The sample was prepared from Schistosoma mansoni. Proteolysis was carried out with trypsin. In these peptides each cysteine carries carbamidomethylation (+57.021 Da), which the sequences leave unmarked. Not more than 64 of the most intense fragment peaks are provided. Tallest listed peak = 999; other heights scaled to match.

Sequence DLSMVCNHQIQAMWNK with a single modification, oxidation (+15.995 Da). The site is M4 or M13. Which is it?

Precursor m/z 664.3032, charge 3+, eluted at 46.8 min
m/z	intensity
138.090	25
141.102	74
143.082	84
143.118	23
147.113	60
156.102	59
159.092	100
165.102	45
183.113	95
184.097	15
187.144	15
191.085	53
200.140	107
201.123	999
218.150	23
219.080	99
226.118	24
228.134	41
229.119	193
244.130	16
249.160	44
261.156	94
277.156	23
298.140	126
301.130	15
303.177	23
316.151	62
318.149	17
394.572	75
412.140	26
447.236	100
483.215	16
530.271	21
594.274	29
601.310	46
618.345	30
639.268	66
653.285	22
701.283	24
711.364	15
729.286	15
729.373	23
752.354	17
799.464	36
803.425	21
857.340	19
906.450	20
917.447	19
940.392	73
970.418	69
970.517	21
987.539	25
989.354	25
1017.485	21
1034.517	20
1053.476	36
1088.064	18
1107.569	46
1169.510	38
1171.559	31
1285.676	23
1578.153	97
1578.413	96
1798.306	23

The peptide is DLSMVCNHQIQAM[+15.9949]WNK; the site is M13. M13 fits y4 at 594.274, y7 at 906.450 and y9 at 1171.559; the alternative, M4, fails to.

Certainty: 0.99
Peak annotations: y1 147.11, imm(W) 159.09, int(SM-CO) 191.09, a2 201.12, int(SM) 219.08, b2 229.12, y2-NH3 244.13, y2 261.16, b3-H2O 298.14, int(WN) 301.13, b3 316.15, int(SMV) 318.15, int(CNH) 412.14, y3 447.24, y4-CH4SO 530.27, y4 594.27, y5-CH4SO 601.31, y6-CH4SO 729.37, y7 906.45, y8-CH4SO 970.52, y8-NH3 1017.49, y8 1034.52, y9-CH4SO 1107.57, y9 1171.56